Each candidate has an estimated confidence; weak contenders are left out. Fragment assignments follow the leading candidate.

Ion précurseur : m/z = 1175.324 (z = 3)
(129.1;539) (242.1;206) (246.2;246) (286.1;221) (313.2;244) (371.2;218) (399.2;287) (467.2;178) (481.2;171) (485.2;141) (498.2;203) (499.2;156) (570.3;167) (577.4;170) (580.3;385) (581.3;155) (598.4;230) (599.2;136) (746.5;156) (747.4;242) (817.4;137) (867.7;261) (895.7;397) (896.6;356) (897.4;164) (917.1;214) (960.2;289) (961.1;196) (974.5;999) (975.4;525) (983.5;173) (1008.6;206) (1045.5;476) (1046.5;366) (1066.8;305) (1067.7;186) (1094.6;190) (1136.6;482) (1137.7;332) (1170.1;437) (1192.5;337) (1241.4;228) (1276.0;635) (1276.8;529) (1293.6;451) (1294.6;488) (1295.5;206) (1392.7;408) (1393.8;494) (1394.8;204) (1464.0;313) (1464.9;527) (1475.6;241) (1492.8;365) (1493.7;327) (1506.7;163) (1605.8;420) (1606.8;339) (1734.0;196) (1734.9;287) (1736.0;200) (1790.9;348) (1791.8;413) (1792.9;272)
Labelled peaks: {"y1-H2O": 129.1, "y2": 246.2, "a4": 313.2, "b6-H2O": 481.2, "a7": 570.3, "y5": 577.4, "b7-H2O": 580.3, "b7-H2O M+1": 581.3, "b7": 598.4, "b16^2": 747.4, "b18^2": 867.7, "y17^2": 895.7, "y18^2": 960.2, "y9": 974.5, "y9 M+1": 975.4, "b30^3": 983.5, "y10": 1045.5, "y10 M+1": 1046.5, "b22^2": 1066.8, "y21^2": 1094.6, "y11": 1192.5, "b26^2": 1276.0, "y12": 1293.6, "y13": 1392.7, "b15": 1393.8, "b15 M+1": 1394.8, "y28^2": 1464.0, "b16": 1492.8, "b16 M+1": 1493.7, "b17": 1605.8, "b17 M+1": 1606.8, "b18": 1734.0, "y17": 1790.9, "y17 M+1": 1791.8}
Putative peptide: IGGIGTVPVGRVETGVLKPGMIVTFAPSNVTTEVK [0.90]
Intensity explained: 60%
Bond coverage: 13 of 34

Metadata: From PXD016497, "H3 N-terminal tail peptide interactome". The sample was prepared from Xenopus laevis. Sample conditions: material: egg extract; extract: biotinylated H3.3 N-terminal tail peptide pull-down, streptavidin beads. The digest was prepared with trypsin. MS2 spectra: HCD, acquired on Orbitrap Fusion. The fragment scans are low resolution (about ±0.5 m/z).